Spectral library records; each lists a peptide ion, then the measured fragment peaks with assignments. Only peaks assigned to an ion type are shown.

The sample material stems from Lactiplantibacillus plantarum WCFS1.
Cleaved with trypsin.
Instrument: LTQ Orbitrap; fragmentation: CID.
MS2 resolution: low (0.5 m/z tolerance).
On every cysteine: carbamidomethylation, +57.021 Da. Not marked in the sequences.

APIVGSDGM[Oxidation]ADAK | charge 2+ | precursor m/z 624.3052
282.06 [6] b3
353.16 [7] a4
381.18 [10] b4
540.17 [4] y11++
588.73 [18] y12++
608.19 [10] y6
615.48 [21] precursor-H2O++
705.13 [13] y7-H2O
810.43 [14] y8
849.35 [4] y9-H2O
867.23 [100] y9
915.44 [3] b10
966.31 [46] y10
1030.40 [11] b11
1079.38 [10] y11
How sure: 99%

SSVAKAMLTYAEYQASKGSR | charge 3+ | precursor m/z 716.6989
448.89 [32] y8++
534.42 [18] y5
605.31 [22] y6
630.25 [11] y11++
658.79 [21] y18+++ or b19+++
680.63 [23] y12++
699.63 [100] b13-H2O++
733.39 [20] y7
737.32 [20] y13++
788.42 [15] b8
803.01 [16] y14++
838.35 [71] y15++
896.33 [16] y8
902.74 [38] y16++
938.31 [23] y17++
1025.56 [15] y9
1026.74 [8] y9 13C
How sure: 99%

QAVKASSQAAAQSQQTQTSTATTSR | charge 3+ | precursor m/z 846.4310
363.34 [31] y3
464.30 [71] y4
535.39 [26] y5
636.25 [46] y6
723.42 [54] y7
724.22 [14] y7 13C
742.81 [28] b15++
798.42 [11] y15++
824.46 [95] y8
833.89 [25] y16++
899.33 [41] b18-H2O++ or b18-NH3++
908.03 [50] b18++
942.48 [39] b10
951.46 [25] b19++
952.35 [34] y9
1002.04 [29] b20++
1013.51 [16] b11
1028.69 [49] b21-H2O++
1037.66 [100] b21++
1053.37 [37] y10
1088.20 [76] b22++
1120.31 [20] y22++
1138.63 [51] b23++
1141.53 [15] b12
1181.49 [28] y11
1182.39 [21] y11 13C
How sure: 99%

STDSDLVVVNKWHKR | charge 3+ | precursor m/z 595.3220
484.42 [2] y7++
534.02 [3] y8++
579.76 [5] b11++
583.48 [18] y9++
640.17 [8] y10++
697.52 [8] y11++
741.16 [11] y12++
798.60 [100] y13++
How sure: 99%

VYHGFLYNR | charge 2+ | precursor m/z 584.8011
175.05 [2] y1
234.89 [3] a2
400.23 [16] b3
434.03 [2] y3-H2O
452.28 [3] y3
453.91 [100] y7++
457.26 [3] b4
535.33 [10] y8++
565.18 [3] y4
575.85 [24] precursor-H2O++
604.30 [4] b5
717.12 [4] b6
769.27 [50] y6
770.36 [12] y6 13C
906.32 [10] y7
How sure: 99%